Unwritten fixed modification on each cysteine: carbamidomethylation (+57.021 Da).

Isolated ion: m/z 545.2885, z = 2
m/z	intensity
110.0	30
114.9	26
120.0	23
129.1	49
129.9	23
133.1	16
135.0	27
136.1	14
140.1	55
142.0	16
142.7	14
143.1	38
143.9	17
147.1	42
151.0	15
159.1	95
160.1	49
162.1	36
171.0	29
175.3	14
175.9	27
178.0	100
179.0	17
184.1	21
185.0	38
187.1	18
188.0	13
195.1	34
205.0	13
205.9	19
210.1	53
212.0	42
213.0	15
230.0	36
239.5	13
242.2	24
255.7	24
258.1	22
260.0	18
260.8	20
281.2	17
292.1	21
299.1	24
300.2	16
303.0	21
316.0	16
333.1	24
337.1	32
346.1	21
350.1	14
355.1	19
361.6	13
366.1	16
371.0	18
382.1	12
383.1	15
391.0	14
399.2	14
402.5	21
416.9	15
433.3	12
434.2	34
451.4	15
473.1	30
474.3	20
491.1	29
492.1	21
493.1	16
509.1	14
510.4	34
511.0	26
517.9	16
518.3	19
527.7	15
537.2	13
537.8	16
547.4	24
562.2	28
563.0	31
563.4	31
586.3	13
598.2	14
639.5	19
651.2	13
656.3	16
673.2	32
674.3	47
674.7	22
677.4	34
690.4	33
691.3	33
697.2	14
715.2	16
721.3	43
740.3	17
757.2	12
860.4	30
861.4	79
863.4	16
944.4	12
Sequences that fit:
* QTGLQAGTWK 0.99
PTMs: none
Calculated monoisotopic mass: 1088.5615 Da
Mass error: +0.9 ppm
Order taken from the database: Q1-T2, G3-L4
Matched peaks: [(147.1, "y1"), (333.1, "y2"), (434.2, "y3"), (491.1, "y4"), (562.2, "y5"), (690.4, "y6"), (860.4, "y8"), (230.0, "b2"), (656.3, "b7"), (757.2, "b8"), (129.1, "y1-H2O"), (212.0, "b2-H2O"), (382.1, "b4-H2O"), (383.1, "b4-NH3"), (740.3, "b8-NH3"), (159.1, "W immonium")]

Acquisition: Protein digestion was performed with trypsin. Fragmentation technique: HCD. Expect fragment mass errors of up to 0.5 m/z.